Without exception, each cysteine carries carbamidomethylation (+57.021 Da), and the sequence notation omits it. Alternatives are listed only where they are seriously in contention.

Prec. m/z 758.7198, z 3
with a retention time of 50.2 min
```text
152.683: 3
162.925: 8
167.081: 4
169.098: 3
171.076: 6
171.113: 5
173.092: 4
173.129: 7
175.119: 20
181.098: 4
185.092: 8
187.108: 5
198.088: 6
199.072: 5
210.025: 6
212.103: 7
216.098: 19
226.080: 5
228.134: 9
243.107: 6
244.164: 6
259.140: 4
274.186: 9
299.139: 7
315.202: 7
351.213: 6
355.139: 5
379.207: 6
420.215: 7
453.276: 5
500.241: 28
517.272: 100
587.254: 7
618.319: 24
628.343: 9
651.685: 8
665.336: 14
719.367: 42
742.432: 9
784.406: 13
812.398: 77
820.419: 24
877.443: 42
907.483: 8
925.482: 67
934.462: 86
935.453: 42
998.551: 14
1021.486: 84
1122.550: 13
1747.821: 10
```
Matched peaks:
175.119: y1+
420.215: y4+
517.272: y5+
259.140: y5++
618.319: y6+
719.367: y7+
820.419: y8+
877.443: y9+
934.462: y10+
1021.486: y11+
1122.550: y12+
171.113: b2+
379.207: b4+
665.336: b7+
812.398: b8+
925.482: b9+
500.241: y5-NH3+
907.483: b9-H2O+
351.213: a4+
784.406: a8+
169.098: PA internal
173.092: TA internal
198.088: NT-H2O internal
216.098: NT internal
228.134: LN internal
ID: VAAHTANFLLNTSGGTTTPASSR
Estimated confidence: very high, 99%
Other candidates: n/a
Formula: C96H156N30O34; Calculated monoisotopic mass: 2273.1400 Da; Precursor error: -1.1 ppm; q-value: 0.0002; Measured neutral mass: 2273.138 Da; Order taken from the database: V1-A2, A3-H4, T5-N7, L10-N11, A20-S22

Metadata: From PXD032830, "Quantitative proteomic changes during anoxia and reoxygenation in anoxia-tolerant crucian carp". Conditions of this sample: organism: Carassius carassius. The digest was prepared with trypsin. MS instrument: Q Exactive.